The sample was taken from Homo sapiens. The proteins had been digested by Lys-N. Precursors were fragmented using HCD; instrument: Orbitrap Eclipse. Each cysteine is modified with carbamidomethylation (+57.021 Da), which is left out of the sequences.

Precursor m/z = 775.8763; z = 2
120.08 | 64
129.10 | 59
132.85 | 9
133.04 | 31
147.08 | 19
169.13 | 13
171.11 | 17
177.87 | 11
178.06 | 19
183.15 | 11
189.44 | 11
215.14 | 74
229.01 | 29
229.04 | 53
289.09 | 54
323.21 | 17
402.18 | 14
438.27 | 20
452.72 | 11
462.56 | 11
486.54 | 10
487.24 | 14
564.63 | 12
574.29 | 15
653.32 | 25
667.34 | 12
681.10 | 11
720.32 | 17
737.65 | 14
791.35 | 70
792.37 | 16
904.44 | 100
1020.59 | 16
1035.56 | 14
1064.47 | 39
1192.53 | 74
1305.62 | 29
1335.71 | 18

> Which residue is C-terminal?
It is glycine (G).

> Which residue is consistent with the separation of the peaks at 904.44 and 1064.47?
The spacing of 160.03 matches cysteine (C) with carbamidomethylation, whose residue mass is 160.03.

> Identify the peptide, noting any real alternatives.
KEEAFDAICQLVAG
Match probability: 99%

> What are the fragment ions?
ion	m/z
b8	904.44
b10	1192.53
b7	791.35
immonium F	120.08
internal CQ	289.09
b9	1064.47
immonium C(cam)	133.04
b11	1305.62
b11²⁺	653.32
y2	147.08
internal VA	171.11
b6	720.32
internal ICQ	402.18
b8²⁺	452.72

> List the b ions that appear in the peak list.
b6, b7, b8, b9, b10 and b11.

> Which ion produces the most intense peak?
m/z 904.44 is labelled b8, which refers to the first 8 residues (KEEAFDAI), charge 1+.